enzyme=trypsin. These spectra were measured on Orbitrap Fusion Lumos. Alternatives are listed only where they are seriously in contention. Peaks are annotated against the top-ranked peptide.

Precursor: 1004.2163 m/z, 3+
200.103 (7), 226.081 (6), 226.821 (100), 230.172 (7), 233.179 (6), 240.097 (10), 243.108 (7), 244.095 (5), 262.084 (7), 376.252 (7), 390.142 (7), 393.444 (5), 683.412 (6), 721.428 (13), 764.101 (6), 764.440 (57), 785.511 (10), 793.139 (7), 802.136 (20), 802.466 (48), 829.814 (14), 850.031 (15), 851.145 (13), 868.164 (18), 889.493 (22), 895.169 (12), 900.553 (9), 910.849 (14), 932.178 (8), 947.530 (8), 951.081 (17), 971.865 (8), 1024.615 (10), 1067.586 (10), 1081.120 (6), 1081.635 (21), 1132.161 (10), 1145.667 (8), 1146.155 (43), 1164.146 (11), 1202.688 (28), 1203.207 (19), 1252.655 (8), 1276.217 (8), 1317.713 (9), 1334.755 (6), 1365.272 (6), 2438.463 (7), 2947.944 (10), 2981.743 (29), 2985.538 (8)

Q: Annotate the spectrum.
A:
- 376.252: b1
- 785.511: b6++
- 850.031: b7++
- 900.553: b8++
- 951.081: b9++
- 1024.615: b10++
- 1081.635: b11++
- 1146.155: b12++
- 1202.688: b13++
- 1276.217: b14++
- 200.103: y2-H2O
- 390.142: internal M[Oxidation]NQ

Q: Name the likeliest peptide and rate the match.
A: [TMTpro]-AK[TMTpro]VTEK[TMTpro]ETTFNELM[Oxidation]NQQA
Match probability: 99%
Other contenders: none found

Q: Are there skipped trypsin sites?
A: Number missed: 2, directly after K2 and K6.

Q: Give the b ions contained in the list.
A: b1, b6, b7, b8, b9, b10, b11, b12, b13 and b14.

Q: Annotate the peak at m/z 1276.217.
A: m/z 1276.217: b14++, the first 14 residues (AKVTEKETTFNELM), charge 2+.

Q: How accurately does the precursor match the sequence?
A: The deviation from the calculated m/z of 1004.2160 is +0.3 ppm.